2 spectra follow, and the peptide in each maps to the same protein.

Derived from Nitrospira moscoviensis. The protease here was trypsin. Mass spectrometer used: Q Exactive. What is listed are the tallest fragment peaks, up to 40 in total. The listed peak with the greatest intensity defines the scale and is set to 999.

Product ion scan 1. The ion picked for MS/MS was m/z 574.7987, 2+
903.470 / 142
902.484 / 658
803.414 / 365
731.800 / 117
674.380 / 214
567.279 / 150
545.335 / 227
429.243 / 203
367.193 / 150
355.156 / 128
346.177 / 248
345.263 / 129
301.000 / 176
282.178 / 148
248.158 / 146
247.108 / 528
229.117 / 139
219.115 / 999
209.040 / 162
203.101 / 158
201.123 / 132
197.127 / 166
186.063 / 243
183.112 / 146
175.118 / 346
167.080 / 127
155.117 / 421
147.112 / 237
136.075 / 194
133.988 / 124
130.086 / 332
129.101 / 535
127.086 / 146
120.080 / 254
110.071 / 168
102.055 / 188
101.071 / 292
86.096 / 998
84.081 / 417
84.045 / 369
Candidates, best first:
#1 M(+15.99)VVEEVGTLR 0.99
Annotation: 219.115 -> a2; 86.096 -> immonium L/I; 902.484 -> y8; 247.108 -> b2; 84.045 -> immonium E-18; 803.414 -> y7; 175.118 -> y1; 346.177 -> b3; 545.335 -> y5; 674.380 -> y6; 429.243 -> y4-17; 102.055 -> immonium E; 282.178 -> b3-64; 183.112 -> b2-64; 229.117 -> VE internal; 201.123 -> VE-28 internal

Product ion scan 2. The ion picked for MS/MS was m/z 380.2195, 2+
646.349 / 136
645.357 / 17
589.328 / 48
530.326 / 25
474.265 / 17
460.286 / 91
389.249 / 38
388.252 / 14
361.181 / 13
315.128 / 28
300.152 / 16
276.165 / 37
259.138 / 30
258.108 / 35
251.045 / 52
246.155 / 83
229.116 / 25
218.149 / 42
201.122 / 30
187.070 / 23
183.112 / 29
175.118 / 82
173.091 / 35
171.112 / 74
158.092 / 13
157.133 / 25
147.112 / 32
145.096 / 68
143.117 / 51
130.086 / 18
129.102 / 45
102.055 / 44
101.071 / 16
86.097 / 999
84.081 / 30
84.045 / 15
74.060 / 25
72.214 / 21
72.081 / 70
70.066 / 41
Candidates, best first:
#1 LGEALTR 0.99
Annotation: 86.097 -> immonium L/I; 646.349 -> y6; 460.286 -> y4; 175.118 -> y1; 171.112 -> b2; 143.117 -> a2; 589.328 -> y5; 102.055 -> immonium E; 389.249 -> y3; 276.165 -> y2; 258.108 -> GEA internal; 259.138 -> y2-17; 74.060 -> immonium T; 187.070 -> GE internal; 300.152 -> b3; 84.045 -> immonium E-18; 158.092 -> y1-17

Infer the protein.
Glutamyl-tRNA reductase (hemA, A0A0K2GC53).

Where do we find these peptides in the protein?
LGEALTR (28-34), MVVEEVGTLR (325-334).

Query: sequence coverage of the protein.
covered=17; length=460 residues; coverage=4%